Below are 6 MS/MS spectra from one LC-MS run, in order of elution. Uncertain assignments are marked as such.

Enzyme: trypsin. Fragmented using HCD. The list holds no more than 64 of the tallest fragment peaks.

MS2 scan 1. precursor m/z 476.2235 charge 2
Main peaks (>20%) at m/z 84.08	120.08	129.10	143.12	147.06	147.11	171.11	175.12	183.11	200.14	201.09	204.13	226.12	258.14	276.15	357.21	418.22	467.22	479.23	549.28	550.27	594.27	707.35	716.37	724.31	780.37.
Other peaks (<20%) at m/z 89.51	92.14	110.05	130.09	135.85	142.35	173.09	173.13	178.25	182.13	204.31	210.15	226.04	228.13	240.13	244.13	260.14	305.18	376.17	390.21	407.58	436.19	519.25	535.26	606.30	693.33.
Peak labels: 147.11: y1 | 204.13: y2 | 305.18: y3 | 479.23: y4 | 550.27: y5 | 724.31: y6 | 228.13: b2 | 129.10: y1-H2O | 130.09: y1-NH3 | 200.14: a2 | 467.22: p-H2O 2+ | 84.08: imm K-NH3
Best hit: QVC[+71.0371]AC[+71.0371]TGK
ID confidence: fairly high, 90%
Lower-ranked matches: n/a
Neutral mass: 950.432 Da

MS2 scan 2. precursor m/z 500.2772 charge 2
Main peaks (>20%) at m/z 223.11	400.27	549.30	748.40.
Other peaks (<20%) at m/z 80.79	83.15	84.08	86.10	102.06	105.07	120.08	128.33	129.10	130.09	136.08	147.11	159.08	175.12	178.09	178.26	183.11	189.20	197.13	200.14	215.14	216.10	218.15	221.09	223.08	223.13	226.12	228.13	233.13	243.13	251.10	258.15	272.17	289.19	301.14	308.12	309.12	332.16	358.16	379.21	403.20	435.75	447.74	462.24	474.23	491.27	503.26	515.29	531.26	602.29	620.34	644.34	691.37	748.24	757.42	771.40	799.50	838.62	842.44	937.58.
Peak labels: 147.11: y1 | 400.27: y3 | 515.29: y4 | 258.15: y4 2+ | 644.34: y5 | 757.42: y6 | 379.21: y6 2+ | 435.75: y7 2+ | 243.13: b2 | 129.10: y1-H2O | 130.09: y1-NH3 | 102.06: a1 | 215.14: a2 | 491.27: p-H2O 2+ | 358.16: internal-IED | 84.08: imm K-NH3 | 86.10: imm L/I
Best hit: ELIEDPRK
ID confidence: fairly high, 90%
Lower-ranked matches: n/a
Calculated monoisotopic mass: 998.5397 Da
Neutral mass: 998.540 Da
Residues the ladder does not order: P6-R7
Probably mixed in: SYGAAPYAAK, charge 2, m/z 499.75; its peaks: 218.15: y2 | 251.10: b2 | 289.19: y3 | 308.12: b3 | 549.30: y5 | 620.34: y6 | 691.37: y7 | 748.40: y8

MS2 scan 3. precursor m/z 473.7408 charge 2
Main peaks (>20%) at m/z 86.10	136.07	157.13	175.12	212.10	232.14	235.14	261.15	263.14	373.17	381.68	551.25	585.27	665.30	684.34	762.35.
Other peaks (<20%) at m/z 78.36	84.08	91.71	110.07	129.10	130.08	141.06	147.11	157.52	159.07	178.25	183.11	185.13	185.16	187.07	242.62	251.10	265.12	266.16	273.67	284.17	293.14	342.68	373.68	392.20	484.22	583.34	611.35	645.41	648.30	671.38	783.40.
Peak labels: 175.12: y1 | 551.25: y4 | 665.30: y5 | 762.35: y6 | 381.68: y6 2+ | 185.13: b2 | 373.17: y6-NH3 2+ | 157.13: a2 | 86.10: imm L/I
Best hit: LAPNFNDR
ID confidence: medium, 65%
Lower-ranked matches: n/a
Neutral mass: 945.467 Da

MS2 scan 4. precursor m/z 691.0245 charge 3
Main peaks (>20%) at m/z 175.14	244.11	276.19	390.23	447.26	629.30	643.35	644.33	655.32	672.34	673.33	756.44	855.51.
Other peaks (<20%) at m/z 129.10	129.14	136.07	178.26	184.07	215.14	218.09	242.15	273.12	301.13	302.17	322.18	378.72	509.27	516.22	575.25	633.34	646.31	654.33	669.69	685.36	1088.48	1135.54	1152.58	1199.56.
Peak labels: 1088.48: y9 | 643.35: b6 | 322.18: b6 2+ | 756.44: b7 | 378.72: b7 2+ | 855.51: b8 | 129.10: y1-H2O | 1199.56: y10-NH3 | 669.69: p-CH4SO 3+ | 685.36: p-NH3 3+
Best hit: RSTVAQLVQTLEQHDAM(ox)K
ID confidence: low, 60%
Lower-ranked matches: n/a
Neutral mass: 2070.052 Da

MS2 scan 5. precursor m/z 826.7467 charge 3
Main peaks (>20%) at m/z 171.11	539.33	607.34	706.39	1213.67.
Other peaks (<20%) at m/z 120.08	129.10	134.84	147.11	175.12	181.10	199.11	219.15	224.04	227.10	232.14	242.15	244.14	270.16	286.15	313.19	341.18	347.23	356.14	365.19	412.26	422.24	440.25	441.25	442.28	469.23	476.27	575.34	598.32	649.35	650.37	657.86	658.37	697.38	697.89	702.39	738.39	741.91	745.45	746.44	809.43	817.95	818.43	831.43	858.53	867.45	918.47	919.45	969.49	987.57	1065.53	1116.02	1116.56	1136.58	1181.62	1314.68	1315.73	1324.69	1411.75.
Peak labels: none
Best hit: no peptide assigned
Neutral mass: 2477.218 Da

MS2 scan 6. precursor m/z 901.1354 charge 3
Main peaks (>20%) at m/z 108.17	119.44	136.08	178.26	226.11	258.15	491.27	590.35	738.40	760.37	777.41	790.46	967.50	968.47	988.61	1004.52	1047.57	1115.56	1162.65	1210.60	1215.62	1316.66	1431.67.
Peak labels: 491.27: y5 | 590.35: y6 | 790.46: y8 | 1162.65: y12 | 1215.62: y25 2+ | 968.47: b11 | 1210.60: b13 | 258.15: internal-GSI
Best hit: VDGAVGNLGNAIEVTEDGSIVTVVSSAK
ID confidence: fairly high, 90%
Lower-ranked matches: n/a
Calculated monoisotopic mass: 2700.3818 Da
Neutral mass: 2700.384 Da
Residues the ladder does not order: V1-G3, A4-A11, I12-E13, V14-E16, D17-I20, V21-T22, V24-K28